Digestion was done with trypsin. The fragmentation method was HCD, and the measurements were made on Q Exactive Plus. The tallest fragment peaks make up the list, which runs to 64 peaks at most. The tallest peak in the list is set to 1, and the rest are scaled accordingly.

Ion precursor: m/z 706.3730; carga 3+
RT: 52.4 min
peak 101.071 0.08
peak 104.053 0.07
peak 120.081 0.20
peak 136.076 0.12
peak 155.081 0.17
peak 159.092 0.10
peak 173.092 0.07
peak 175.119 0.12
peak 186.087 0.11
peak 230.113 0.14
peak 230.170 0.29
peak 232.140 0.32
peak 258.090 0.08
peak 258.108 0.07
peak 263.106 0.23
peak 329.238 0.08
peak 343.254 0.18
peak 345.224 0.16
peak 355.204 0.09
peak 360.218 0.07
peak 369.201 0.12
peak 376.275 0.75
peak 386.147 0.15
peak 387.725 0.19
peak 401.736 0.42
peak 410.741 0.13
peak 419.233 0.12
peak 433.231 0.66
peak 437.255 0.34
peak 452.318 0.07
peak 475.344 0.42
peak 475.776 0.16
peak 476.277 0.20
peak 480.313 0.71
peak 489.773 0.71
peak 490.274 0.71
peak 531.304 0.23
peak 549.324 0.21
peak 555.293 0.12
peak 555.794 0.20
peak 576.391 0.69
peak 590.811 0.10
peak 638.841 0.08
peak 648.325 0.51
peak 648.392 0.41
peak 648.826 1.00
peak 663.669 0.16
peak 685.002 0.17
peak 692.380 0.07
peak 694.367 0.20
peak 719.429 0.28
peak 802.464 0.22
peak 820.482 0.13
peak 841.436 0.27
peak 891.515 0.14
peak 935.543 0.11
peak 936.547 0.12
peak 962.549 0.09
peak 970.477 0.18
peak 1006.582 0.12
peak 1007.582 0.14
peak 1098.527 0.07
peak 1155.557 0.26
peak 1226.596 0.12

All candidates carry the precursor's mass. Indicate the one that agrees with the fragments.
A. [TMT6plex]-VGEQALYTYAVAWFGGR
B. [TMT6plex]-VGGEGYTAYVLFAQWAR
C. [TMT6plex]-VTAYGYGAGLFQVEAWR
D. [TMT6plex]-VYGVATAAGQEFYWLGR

The answer is [TMT6plex]-VYGVATAAGQEFYWLGR, option D.

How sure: 99%
Ion assignments: 175.12 (y1) | 232.14 (y2) | 345.22 (y3) | 531.30 (y4) | 694.37 (y5) | 841.44 (y6) | 970.48 (y7) | 1098.53 (y8) | 1155.56 (y9) | 1226.60 (y10) | 329.24 (b1) | 549.32 (b3) | 648.39 (b4) | 719.43 (b5) | 820.48 (b6) | 891.52 (b7) | 962.55 (b8) | 802.46 (b6-H2O) | 101.07 (imm Q) | 120.08 (imm F) | 136.08 (imm Y) | 159.09 (imm W) | 230.17 (intact tag)